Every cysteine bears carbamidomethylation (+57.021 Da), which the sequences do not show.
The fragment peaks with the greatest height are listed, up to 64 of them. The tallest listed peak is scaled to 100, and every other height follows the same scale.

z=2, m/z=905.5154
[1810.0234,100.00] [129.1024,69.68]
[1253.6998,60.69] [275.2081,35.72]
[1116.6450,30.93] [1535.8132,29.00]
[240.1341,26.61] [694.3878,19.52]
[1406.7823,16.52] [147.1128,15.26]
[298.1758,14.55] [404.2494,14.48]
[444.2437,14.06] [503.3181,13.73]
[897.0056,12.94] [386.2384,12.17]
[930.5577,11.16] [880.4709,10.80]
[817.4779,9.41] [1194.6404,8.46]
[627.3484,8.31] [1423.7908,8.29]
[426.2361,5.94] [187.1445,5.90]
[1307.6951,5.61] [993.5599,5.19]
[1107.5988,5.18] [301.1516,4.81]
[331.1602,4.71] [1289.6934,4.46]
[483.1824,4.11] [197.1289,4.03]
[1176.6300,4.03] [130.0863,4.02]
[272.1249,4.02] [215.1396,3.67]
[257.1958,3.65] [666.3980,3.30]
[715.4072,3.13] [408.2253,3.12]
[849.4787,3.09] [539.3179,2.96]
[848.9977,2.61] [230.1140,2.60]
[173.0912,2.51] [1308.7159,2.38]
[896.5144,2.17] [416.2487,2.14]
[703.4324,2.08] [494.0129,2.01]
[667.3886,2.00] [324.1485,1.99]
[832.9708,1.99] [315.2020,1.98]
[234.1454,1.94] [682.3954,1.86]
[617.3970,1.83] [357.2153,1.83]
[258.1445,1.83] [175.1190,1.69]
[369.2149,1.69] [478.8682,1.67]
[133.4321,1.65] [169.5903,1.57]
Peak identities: y1 at 147.1128; y2 at 275.2081; y3 at 404.2494; y4 at 503.3181; y6 at 703.4324; y7 at 817.4779; y8 at 930.5577; y9 at 1116.6450; y10 at 1253.6998; y10++ at 627.3484; y12 at 1423.7908; b2 at 215.1396; b5 at 444.2437; b7 at 694.3878; b8 at 880.4709; b9 at 993.5599; b10 at 1107.5988; b11 at 1194.6404; b12 at 1307.6951; b13 at 1406.7823; b14 at 1535.8132; y1-H2O at 129.1024; y1-NH3 at 130.0863; y2-H2O at 257.1958; y3-H2O at 386.2384; b2-H2O at 197.1289; b3-H2O at 298.1758; b4-H2O at 369.2149; b5-H2O at 426.2361; b6-H2O at 539.3179; b11-H2O at 1176.6300; b12-H2O at 1289.6934; a2 at 187.1445; a5 at 416.2487; a7 at 666.3980; parent-H2O++ at 896.5144; parent-NH3++ at 897.0056; parent at 1810.0234; internal TA at 173.0912; internal TAG at 230.1140; internal EK-H2O at 240.1341; internal EK at 258.1445; internal TTAG at 331.1602; internal VEK at 357.2153
Best candidate: ITTAGIHWLNSIVEKK
Assignment confidence: firm
Formula: C83H136N22O23; Mass error: +0.8 ppm; Matched intensity: 93%; Cleavages seen: 13 of 15; Protein match: Uncharacterized protein (NVIE_013300, A0A060HQW8); Location: 151-166; Measured neutral mass: 1809.016 Da; Residues whose order the peaks leave open: I1-T2, T3-A4

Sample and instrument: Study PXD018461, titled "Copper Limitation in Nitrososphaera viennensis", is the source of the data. Sample origin: Nitrososphaera viennensis EN76. The sample: strain: EN76; material: cells; treatment: copper limitation (TETA chelator); time: 13 days; extract: TRIzol protein extract. Proteolysis was carried out with trypsin. Mass spectrometer used: Q Exactive Plus. Fragment peaks have been charge-reduced to 1+ wherever their charge could be determined.